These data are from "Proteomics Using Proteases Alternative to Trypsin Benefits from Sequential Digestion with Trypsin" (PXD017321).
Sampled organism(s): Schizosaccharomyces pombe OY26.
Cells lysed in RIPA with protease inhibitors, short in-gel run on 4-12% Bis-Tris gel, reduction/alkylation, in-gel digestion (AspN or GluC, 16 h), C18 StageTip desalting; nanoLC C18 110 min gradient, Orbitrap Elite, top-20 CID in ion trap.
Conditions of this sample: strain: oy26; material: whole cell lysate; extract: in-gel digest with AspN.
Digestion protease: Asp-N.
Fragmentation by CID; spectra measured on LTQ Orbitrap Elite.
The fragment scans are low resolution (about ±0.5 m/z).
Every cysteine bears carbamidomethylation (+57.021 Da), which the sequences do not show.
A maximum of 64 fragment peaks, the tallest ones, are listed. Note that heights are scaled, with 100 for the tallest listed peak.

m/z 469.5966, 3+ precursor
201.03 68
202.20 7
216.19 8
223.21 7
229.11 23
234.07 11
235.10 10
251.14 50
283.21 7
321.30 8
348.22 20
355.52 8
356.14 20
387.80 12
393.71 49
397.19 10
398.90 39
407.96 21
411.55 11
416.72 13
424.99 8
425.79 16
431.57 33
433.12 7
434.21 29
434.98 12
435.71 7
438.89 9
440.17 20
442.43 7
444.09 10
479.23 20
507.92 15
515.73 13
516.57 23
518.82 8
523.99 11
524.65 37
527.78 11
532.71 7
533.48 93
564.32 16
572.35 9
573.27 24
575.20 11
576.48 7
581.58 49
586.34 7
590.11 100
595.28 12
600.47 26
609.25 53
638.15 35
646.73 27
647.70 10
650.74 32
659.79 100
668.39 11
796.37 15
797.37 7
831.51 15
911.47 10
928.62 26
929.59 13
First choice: DILHPGKANISKN
P(correct): 0.85
Next best: DILHPGKANLSKN 0.15
Mass alone cannot separate the I and L versions.
Formula: C61H103N19O19 | Monoisotopic mass: 1405.7678 Da | Explained intensity: 41% | Backbone bonds with an ion: 9 of 12 | Order taken from the database: K7-A8, N9-I10, S11-K12
Peak labels, assuming the first: {"a2": 201.03, "b2": 229.11, "y3": 348.22, "y10 3+": 356.14, "y7 2+": 387.80, "y11 3+": 393.71, "b8 2+ or y8 2+": 416.72, "y12 3+": 431.57, "b4": 479.23, "y10 2+": 533.48, "y5": 575.20, "b5": 576.48, "y11 2+": 590.11, "b12 2+": 638.15, "y12 2+": 646.73, "y8": 831.51, "y9": 928.62, "y9 iso1": 929.59}